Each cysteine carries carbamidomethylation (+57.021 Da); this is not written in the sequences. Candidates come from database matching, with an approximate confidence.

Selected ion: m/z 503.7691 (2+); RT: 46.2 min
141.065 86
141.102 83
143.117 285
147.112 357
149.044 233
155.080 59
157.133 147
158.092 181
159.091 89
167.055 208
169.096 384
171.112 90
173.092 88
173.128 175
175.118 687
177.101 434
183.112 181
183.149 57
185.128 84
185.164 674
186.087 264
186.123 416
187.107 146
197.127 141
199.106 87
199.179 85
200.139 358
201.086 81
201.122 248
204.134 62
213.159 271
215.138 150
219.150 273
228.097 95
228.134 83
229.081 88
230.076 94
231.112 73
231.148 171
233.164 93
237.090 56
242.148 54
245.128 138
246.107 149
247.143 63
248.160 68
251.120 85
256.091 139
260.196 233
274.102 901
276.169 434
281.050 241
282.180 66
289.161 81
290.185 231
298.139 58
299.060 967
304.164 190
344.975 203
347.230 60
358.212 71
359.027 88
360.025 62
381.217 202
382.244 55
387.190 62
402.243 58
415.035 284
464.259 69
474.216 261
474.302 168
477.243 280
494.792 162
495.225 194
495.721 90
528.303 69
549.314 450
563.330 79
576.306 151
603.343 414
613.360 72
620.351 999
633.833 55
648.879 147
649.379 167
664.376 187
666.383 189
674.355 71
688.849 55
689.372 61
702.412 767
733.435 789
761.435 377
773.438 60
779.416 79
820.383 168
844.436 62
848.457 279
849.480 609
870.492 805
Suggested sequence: TGDLGM(ox)RLK
Estimated probability: 99%
Mods: oxidation on M6; Molecular formula: C41H75N13O14S; Calculated monoisotopic mass: 1005.5277 Da; Explained intensity: 19%; Cleavages seen: 6 of 8; From protein: Sulfotransferase domain-containing protein (PTTT1_LOCUS34262, A0A8J9TGW7); Position in protein: 130-138; Species: Phaeodactylum tricornutum; Residues the ladder does not order: T1-G2, M6-R7
Peak assignments: 147.112 y1; 260.196 y2; 563.330 y4; 620.351 y5; 733.435 y6; 848.457 y7; 274.102 b3; 141.065 b2-H2O; 256.091 b3-H2O; 246.107 a3

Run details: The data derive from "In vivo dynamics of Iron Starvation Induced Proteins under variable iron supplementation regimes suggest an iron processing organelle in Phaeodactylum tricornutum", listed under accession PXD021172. Sample from Phaeodactylum tricornutum. Sample conditions: material: cells. The protein sample was treated with trypsin for digestion. Spectra were acquired on Q Exactive Plus.